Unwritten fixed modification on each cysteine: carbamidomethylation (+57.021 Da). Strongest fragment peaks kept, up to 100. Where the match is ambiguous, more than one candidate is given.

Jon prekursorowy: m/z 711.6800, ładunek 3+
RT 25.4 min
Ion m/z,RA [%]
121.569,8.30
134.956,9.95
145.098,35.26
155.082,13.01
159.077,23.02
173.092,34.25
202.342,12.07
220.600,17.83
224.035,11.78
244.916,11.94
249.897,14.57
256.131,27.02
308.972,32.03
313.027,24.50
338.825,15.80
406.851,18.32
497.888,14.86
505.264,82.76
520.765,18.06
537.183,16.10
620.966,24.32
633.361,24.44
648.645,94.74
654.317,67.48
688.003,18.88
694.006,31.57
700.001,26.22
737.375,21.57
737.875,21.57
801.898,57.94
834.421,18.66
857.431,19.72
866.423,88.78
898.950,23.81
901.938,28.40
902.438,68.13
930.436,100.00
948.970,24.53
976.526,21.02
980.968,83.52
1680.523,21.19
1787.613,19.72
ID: ATTGAEETLM[+15.9949]HDQVKPSSSK (0.90)
Modified residues: oxidation on M10
Molecular formula: C87H145N25O35S
Error: +5.9 ppm
Explained intensity: 50%
Protein: Dual E2 ubiquitin-conjugating enzyme/E3 ubiquitin-protein ligase BIRC6 (BIRC6, Q9NR09)
Protein's organism: Homo sapiens
Annotated peaks: y15^2 866.423, y18^2 980.968, y5 505.264, y18^3 654.317, y14^2 801.898, a2 145.098, b2 173.092, y16^2 901.938, b3-H2O 256.131, y18-CH4SO^2 948.970, y6 633.361, internal-TG 159.077, y13^2 737.375, y13^2 13C 737.875, y19^3 688.003, y15-CH4SO^2 834.421, b2-H2O 155.082

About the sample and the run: The biological source of the sample is Homo sapiens. Protein digestion was performed with trypsin. Frag. method: HCD.